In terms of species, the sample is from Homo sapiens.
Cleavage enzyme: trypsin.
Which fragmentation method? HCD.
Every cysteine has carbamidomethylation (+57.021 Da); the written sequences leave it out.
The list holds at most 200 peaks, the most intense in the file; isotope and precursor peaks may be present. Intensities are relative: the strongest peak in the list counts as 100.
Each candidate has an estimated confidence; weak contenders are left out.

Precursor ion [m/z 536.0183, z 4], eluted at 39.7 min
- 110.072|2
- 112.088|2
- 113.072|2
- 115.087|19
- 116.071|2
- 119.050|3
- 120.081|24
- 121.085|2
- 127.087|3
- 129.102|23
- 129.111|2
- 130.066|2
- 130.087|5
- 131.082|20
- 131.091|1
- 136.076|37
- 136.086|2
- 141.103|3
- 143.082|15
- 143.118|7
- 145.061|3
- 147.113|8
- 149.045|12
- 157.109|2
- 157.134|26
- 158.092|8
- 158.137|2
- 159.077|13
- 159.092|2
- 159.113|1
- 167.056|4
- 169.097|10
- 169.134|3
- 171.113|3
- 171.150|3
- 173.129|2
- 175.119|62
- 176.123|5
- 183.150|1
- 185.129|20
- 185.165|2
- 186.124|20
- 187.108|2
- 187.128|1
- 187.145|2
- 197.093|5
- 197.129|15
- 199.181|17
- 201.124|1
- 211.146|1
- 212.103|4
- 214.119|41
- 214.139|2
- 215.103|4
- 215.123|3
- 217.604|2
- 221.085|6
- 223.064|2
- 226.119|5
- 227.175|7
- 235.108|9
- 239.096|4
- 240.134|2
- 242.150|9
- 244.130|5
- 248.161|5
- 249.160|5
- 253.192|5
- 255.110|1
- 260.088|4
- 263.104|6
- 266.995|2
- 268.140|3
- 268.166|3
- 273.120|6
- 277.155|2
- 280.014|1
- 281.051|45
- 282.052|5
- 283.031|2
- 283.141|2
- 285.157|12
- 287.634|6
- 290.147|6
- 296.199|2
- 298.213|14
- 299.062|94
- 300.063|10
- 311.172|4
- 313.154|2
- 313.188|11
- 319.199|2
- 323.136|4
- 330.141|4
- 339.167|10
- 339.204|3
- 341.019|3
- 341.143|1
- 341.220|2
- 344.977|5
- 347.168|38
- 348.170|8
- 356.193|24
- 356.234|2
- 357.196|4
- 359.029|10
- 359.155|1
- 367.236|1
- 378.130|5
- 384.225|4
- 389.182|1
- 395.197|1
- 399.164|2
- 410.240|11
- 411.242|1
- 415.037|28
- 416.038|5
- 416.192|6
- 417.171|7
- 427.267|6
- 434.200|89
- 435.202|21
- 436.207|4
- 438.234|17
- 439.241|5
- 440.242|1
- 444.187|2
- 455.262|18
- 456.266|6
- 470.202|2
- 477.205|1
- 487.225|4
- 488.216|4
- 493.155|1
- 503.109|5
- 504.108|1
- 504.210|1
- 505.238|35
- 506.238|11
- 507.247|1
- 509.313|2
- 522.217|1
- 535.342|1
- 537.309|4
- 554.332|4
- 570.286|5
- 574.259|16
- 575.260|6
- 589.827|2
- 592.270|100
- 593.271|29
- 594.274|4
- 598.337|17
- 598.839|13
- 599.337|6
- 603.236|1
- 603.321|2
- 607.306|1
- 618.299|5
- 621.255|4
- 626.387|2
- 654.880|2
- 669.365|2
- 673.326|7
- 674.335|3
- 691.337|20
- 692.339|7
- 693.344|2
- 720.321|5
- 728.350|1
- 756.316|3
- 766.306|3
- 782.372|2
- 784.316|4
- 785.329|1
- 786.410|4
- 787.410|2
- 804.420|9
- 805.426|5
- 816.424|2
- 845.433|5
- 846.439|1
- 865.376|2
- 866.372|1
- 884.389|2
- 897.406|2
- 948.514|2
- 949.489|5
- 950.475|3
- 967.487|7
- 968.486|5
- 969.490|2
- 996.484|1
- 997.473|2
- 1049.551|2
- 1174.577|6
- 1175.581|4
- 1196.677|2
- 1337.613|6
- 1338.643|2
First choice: AAVNVVDFDDKYIVSASGDR (0.99)
Mods: none
Monoisotopic mass: 2140.0437 Da
Precursor mass error: +0.2 ppm
Bond coverage: 15 of 19
Order not fixed by the main ion series: D7-F8, D9-K11
Labelled peaks: imm. R-NH3 = 112.088; a2 = 115.087; imm. F = 120.081; imm. F isotope = 121.085; internal SA-CO = 131.082; imm. Y = 136.076; b2 = 143.082; internal AV-CO = 143.118; internal SG = 145.061; y1-H2O = 157.109; y1-NH3 = 158.092; internal SA = 159.077; internal VS-CO = 159.113; internal VS-H2O = 169.097; internal AV = 171.113; y1 = 175.119; y1 isotope = 176.123; internal VN-CO = 186.124; internal VS = 187.108; internal VN-CO isotope = 187.128; internal VN = 214.119; internal VD = 215.103; internal VN isotope = 215.123; y4++ = 217.604; internal DF-CO = 235.108; b3 = 242.150; internal DK = 244.130; internal YI-CO = 249.160; internal SGD = 260.088; internal DF = 263.104; y2-NH3 = 273.120; internal YI = 277.155; internal AVN = 285.157; y6-H2O++ = 287.634; y2 = 290.147; internal VNV = 313.188; y3-NH3 = 330.141; b4-NH3 = 339.167; y3 = 347.168; y3 isotope = 348.170; b4 = 356.193; b4 isotope = 357.196; internal DDK = 359.155; internal DFD = 378.130; internal AVNV = 384.225; y4-H2O = 416.192; y4-NH3 = 417.171; a5 = 427.267; y4 = 434.200; y4 isotope = 435.202; y4 2nd isotope = 436.207; b5-NH3 = 438.234; b5-NH3 isotope = 439.241; b5-NH3 2nd isotope = 440.242; b5 = 455.262; b5 isotope = 456.266; y5-H2O = 487.225; internal DFDD = 493.155; y5 = 505.238; y5 isotope = 506.238; internal DDKY = 522.217; b6 = 554.332; y6-H2O = 574.259; y6-H2O isotope = 575.260; y6 = 592.270; y6 isotope = 593.271; y6 2nd isotope = 594.274; y7-H2O = 673.326; y7-H2O isotope = 674.335; y7 = 691.337; y7 isotope = 692.339; y7 2nd isotope = 693.344; y8-H2O = 786.410; y8-H2O isotope = 787.410; y8 = 804.420; y8 isotope = 805.426; b8 = 816.424; b16-H2O++ = 845.433; y9 = 967.487; y9 isotope = 968.486; y9 2nd isotope = 969.490; b11 = 1174.577; b11 isotope = 1175.581